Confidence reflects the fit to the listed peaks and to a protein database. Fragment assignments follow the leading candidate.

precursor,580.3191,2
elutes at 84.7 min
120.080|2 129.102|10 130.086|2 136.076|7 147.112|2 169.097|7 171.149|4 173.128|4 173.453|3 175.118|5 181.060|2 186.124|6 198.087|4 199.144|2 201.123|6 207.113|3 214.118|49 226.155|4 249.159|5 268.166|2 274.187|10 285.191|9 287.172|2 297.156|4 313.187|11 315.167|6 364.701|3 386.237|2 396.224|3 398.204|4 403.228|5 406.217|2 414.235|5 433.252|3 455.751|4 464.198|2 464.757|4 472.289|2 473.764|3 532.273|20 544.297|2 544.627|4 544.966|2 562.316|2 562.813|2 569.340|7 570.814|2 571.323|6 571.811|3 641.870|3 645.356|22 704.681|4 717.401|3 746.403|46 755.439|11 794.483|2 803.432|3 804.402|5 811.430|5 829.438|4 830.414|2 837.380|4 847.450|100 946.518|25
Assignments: 175.118 = y1; 274.187 = y2; 403.228 = y3; 532.273 = y4; 645.356 = y5; 746.403 = y6; 847.450 = y7; 946.518 = y8; 473.764 = y8^2+; 214.118 = b3; 313.187 = b4; 414.235 = b5; 364.701 = y6-H2O^2+; 829.438 = y7-H2O; 464.757 = y8-H2O^2+; 396.224 = b5-H2O; 186.124 = a3; 285.191 = a4; 386.237 = a5; 571.811 = parent-NH3^2+; 171.149 = int. VV-CO; 173.128 = int. VT-CO; 199.144 = int. VV; 201.123 = int. VT
Sequence: GGVVTTLEEVR
Assignment confidence: 0.99
Modifications: none
Molecular formula: C49H86N14O18
Mass error: -0.7 ppm
Explained intensity: 70%
Bonds covered: 8 of 10
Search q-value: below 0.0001
Protein: S1 RNA-binding domain-containing protein (ABID13_001865, A0A3E2VE16)
Precursor neutral mass: 1158.624 Da
Residues whose order the peaks leave open: G1-V3

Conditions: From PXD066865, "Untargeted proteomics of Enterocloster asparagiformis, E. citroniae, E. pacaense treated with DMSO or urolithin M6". Study of urolithin metabolism by gut Enterocloster species. Cultures of E. asparagiformis, E. citroniae and E. pacaense were treated with urolithin M6 or DMSO vehicle, and untargeted proteomics was used to find proteins induced by the urolithin, leading to a 10-hydroxy urolithin dehydroxylase operon (uxd). Sample conditions: material: cell lysate; treatment: vehicle (DMSO); time: 4 h. The digest was prepared with trypsin. The instrument in this experiment was Orbitrap Fusion.